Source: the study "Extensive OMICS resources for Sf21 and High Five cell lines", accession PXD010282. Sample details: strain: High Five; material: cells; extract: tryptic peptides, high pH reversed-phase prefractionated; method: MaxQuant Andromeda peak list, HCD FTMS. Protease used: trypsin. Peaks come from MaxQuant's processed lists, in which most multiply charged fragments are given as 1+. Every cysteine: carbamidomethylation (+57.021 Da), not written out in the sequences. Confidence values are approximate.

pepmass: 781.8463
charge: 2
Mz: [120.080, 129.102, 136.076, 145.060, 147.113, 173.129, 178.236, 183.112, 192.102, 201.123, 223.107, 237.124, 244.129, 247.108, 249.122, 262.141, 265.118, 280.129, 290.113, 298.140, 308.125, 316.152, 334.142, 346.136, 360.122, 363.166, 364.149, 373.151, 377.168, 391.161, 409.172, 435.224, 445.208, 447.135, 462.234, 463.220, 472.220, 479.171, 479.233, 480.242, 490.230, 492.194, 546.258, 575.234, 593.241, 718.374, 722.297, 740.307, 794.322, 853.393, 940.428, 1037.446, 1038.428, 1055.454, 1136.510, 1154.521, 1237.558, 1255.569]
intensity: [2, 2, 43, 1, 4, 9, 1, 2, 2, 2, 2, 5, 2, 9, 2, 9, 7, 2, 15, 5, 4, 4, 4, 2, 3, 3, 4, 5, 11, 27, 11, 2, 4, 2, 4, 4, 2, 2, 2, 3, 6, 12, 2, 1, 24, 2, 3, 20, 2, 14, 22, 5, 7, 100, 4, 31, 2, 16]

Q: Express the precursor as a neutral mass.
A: First m/z − 1.00728, then × 2: 1561.678 Da.

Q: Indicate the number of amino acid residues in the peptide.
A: It has 14 residues.

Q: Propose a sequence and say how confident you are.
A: GSYTVN(deam)SLFTDDDK, 99%

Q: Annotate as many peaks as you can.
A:
- 120.080: imm F
- 129.102: y1-H2O
- 136.076: imm Y
- 145.060: b2
- 147.113: y1
- 173.129: int. TV-CO
- 183.112: int. TV-H2O
- 201.123: int. TV
- 237.124: int. YT-CO
- 244.129: y2-H2O
- 247.108: int. YT-H2O
- 249.122: int. FT
- 262.141: y2
- 265.118: int. YT
- 280.129: a3
- 290.113: b3-H2O
- 298.140: int. TVN(deam)-H2O
- 308.125: b3
- 316.152: int. TVN(deam)
- 364.149: int. FTD
- 377.168: y3
- 391.161: b4-H2O
- 409.172: b4
- 447.135: int. TDDD
- 463.220: int. N(deam)SLF
- 490.230: b5-H2O
- 492.194: y4
- 575.234: y5-H2O
- 593.241: y5
- 722.297: y6-H2O
- 740.307: y6
- 853.393: y7
- 940.428: y8
- 1037.446: y9-H2O
- 1038.428: y9-NH3
- 1055.454: y9
- 1136.510: y10-H2O
- 1154.521: y10
- 1237.558: y11-H2O
- 1255.569: y11

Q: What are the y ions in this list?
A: y1, y2, y3, y4, y5, y6, y7, y8, y9, y10 and y11.

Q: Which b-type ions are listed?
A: b2, b3 and b4.